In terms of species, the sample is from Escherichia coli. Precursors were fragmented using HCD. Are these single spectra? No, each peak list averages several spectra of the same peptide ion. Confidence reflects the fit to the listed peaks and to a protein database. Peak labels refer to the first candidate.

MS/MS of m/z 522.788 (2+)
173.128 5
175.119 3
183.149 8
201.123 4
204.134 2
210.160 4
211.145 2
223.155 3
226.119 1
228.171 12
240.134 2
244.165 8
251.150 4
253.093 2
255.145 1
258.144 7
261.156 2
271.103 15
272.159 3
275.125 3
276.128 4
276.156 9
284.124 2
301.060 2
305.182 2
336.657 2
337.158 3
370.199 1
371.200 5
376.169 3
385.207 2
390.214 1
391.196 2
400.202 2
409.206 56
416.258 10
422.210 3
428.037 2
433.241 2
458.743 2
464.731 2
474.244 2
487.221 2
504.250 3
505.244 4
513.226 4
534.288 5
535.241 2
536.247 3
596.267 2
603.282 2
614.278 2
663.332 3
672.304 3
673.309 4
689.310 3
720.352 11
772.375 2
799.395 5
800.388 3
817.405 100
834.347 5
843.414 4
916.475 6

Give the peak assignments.
204.134 → y2
210.160 → b2-H2O
211.145 → b2-NH3
228.171 → b2
284.124 → internal PGE
305.182 → y3
400.202 → y8-H2O^2
409.206 → y8^2
433.241 → y4
458.743 → y9^2
513.226 → internal PGETQ
534.288 → y5
614.278 → internal PGETQT
663.332 → y6
720.352 → y7
799.395 → y8-H2O
800.388 → y8-H2O M+1
817.405 → y8
916.475 → y9

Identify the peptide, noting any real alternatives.
1. KVPGETQTGK: 0.99

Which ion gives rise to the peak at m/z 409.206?
The ion observed at m/z 409.206 is y8^2. It represents the last 8 residues (PGETQTGK), charge 2+.

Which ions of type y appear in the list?
y2, y3, y4, y5, y6, y7, y8 and y9.